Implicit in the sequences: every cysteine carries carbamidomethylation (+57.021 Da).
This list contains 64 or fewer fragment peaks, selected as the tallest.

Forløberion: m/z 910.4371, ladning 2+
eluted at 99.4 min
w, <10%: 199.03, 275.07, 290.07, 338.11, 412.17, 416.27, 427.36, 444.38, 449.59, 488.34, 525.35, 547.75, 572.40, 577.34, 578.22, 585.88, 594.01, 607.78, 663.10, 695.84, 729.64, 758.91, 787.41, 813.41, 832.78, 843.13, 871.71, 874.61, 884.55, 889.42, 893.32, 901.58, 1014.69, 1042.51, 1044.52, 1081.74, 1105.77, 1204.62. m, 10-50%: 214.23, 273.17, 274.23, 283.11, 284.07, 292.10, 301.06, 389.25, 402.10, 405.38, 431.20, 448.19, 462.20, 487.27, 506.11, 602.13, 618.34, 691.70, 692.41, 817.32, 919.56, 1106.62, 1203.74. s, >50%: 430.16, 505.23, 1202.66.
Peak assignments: b2 = 214.23; a3 = 273.17; y2 = 274.23; b3-H2O = 283.11; b3 = 301.06; y3 = 389.25; b4-H2O = 430.16; b4-H2O isotope = 431.20; b4 = 448.19; b5-H2O = 487.27; b5 = 505.23; b5 isotope = 506.11; y5 = 577.34; y11++ = 602.13; b6 = 618.34; y6 = 692.41; y8 = 919.56; y10 = 1105.77; y11 = 1202.66; y11 isotope = 1203.74
Sequences that fit:
- (+43.01)-GLSFGIPGEQVDGMDVR (0.90)
Modifications: carbamylation on the N-terminus | Formula: C77H122N22O27S | Monoisotopic mass: 1818.8570 Da | Explained intensity: 62% | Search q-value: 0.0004

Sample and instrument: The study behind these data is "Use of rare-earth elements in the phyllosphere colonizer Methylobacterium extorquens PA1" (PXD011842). The sample analysed here came from Methylorubrum extorquens PA1. Proteins were cut into peptides with trypsin. How were the spectra acquired? On Orbitrap Fusion, using HCD. Fragments were measured at unit resolution, so match them within 0.5 m/z.